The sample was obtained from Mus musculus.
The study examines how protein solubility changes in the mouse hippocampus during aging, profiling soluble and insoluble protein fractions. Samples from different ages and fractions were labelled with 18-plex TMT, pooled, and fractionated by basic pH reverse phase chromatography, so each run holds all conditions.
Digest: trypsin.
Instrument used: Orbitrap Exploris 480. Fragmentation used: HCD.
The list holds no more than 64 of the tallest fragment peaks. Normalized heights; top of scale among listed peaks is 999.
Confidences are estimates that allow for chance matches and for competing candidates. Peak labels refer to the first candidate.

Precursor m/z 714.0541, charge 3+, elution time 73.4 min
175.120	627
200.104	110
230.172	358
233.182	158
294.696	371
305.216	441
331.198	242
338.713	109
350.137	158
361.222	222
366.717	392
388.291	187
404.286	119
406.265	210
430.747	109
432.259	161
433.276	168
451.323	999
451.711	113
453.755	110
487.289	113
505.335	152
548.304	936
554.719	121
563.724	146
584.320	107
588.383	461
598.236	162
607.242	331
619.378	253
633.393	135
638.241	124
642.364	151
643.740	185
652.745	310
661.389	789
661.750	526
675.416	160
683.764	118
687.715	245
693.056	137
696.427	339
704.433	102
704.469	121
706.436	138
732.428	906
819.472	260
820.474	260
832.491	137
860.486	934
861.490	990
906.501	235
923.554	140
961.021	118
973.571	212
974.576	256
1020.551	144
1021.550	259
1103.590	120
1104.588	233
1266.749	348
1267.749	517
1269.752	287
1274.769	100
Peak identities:
451.323: y1 +K[TMTpro]
588.383: y2 +H
294.696: y2 2+
675.416: y3 +S
819.472: y5 +SG
906.501: y6 +S
453.755: y6 2+
1020.551: y7 +N
433.276: b1 +[TMTpro]-Q
548.304: b2 +D
661.389: b3 +L
732.428: b4 +A
860.486: b5 +Q
973.571: b6 +L
1103.590: b7-NH3
633.393: a3
704.433: a4
832.491: a5
200.104: AQ internal
305.216: cleaved tag
820.474: y5 iso1
861.490: b5 iso1
974.576: b6 iso1
Peptide: [TMTpro]-QDLAQLM[Oxidation]NSSGSHK[TMTpro]
Reliability: 0.95
Mods: a TMTpro tag on the N-terminus, oxidation on M7 and a TMTpro tag on K14
Formula: C77[13C]14H152N22[15N]4O30S
Monoisotopic mass: 2139.1239 Da
Backbone bonds with an ion: 12 of 13
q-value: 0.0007
From protein: COP9 signalosome complex subunit 4 (Cops4, O88544)
Taxon: Mus musculus
Measured neutral mass: 2139.140 Da